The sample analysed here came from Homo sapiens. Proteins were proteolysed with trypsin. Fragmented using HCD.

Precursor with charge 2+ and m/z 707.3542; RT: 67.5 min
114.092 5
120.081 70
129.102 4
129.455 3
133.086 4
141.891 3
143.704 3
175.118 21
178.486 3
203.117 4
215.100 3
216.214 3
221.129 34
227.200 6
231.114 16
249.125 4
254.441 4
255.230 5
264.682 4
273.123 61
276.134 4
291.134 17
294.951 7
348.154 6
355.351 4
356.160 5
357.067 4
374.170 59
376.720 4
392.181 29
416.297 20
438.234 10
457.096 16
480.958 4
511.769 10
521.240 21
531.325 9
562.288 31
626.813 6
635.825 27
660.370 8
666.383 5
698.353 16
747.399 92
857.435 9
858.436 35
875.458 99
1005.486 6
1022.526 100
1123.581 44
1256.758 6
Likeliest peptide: [Acetyl]-TFTFQSEDLKR
Assignment confidence: high, 99%
Mods: acetylation on the N-terminus
Precursor mass error: +0.2 ppm
Share of listed intensity explained: 86%
Cleavages seen: 9 of 10
Protein's organism: Homo sapiens
Order not shown by the fragments: L9-K10
Peak identities: imm. F at 120.081, y1 at 175.118, FT-28 internal at 221.129, FT-18 internal at 231.114, FT internal at 249.125, b2-18 at 273.123, FQ internal at 276.134, b2 at 291.134, b3-18 at 374.170, b3 at 392.181, y3 at 416.297, y7^2+ at 438.234, y8^2+ at 511.769, b4-18 at 521.240, y4 at 531.325, y9^2+ at 562.288, y10-18^2+ at 626.813, y10^2+ at 635.825, y5 at 660.370, p-18^2+ at 698.353, y6 at 747.399, y7-17 at 858.436, y7 at 875.458, y8 at 1022.526, y9 at 1123.581